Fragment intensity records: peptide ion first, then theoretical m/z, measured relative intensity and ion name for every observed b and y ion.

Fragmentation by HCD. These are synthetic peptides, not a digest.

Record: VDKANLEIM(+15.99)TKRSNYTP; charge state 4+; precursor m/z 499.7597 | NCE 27
116.071 : 100 = y1
215.103 : 5 = b2
217.118 : 7 = y2
264.642 : 1 = b5^2
343.198 : 2 = b3
385.706 : 4 = b7^2
414.235 : 3 = b4
442.248 : 3 = b8^2
515.766 : 2 = b9^2
528.278 : 7 = b5
539.619 : 2 = b14^3
551.947 : 3 = y14^3
557.271 : 2 = y9^2
593.973 : 9 = b15^3
594.645 : 28 = y15^3
613.814 : 9 = y10^2
627.656 : 31 = b16^3
632.988 : 43 = y16^3
641.362 : 5 = b6
678.335 : 7 = y11^2
734.877 : 3 = y12^2
770.404 : 11 = b7
791.898 : 3 = y13^2
808.925 : 1 = b14^2
827.417 : 5 = y14^2
890.457 : 1 = b15^2
891.464 : 11 = y15^2

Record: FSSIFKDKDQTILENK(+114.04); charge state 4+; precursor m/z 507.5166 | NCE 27
188.103 : 7 = y2^2
235.108 : 53 = b2
252.624 : 2 = y3^2
261.156 : 100 = y1
309.166 : 15 = y4^2
322.140 : 11 = b3
375.199 : 91 = y2
433.219 : 14 = b11^3
435.224 : 14 = b4
470.914 : 8 = b12^3
480.261 : 2 = y7^2
504.241 : 20 = y3
508.608 : 3 = b13^3
534.772 : 4 = b9^2
551.622 : 4 = b14^3
582.292 : 11 = b5
589.637 : 36 = b15^3
598.320 : 9 = y14^3
598.801 : 9 = b10^2
617.325 : 58 = y4
627.330 : 31 = y15^3
649.325 : 74 = b11^2
705.867 : 64 = b12^2
710.387 : 7 = b6
723.383 : 4 = y11^2
730.409 : 4 = y5
762.409 : 28 = b13^2
796.918 : 3 = y12^2
825.414 : 4 = b7
826.930 : 12 = b14^2
831.457 : 3 = y6
883.952 : 3 = b15^2
1068.536 : 2 = b9

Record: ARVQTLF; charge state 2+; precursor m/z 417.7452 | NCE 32
166.086 : 79 = y1
228.146 : 13 = b2
278.664 : 8 = b5^2
279.170 : 6 = y2
327.214 : 8 = b3
455.272 : 34 = b4
556.320 : 100 = b5
669.404 : 36 = b6

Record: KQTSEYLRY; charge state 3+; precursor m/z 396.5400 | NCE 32
169.595 : 3 = y2^2
182.081 : 48 = y1
257.161 : 7 = b2
307.668 : 3 = y4^2
338.182 : 48 = y2
358.208 : 6 = b3
445.241 : 7 = b4
451.266 : 100 = y3
574.283 : 9 = b5
614.330 : 49 = y4
743.372 : 4 = y5

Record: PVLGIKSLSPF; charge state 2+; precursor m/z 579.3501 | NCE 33
166.086 : 2 = y1
197.128 : 57 = b2
263.139 : 100 = y2
310.213 : 10 = b3
350.171 : 10 = y3
367.234 : 15 = b4
480.318 : 9 = b5
496.811 : 2 = b10^2
608.413 : 3 = b6
678.382 : 8 = y6
695.445 : 4 = b7
791.466 : 3 = y7
808.529 : 4 = b8
848.488 : 12 = y8
895.561 : 22 = b9
961.572 : 21 = y9
1060.640 : 3 = y10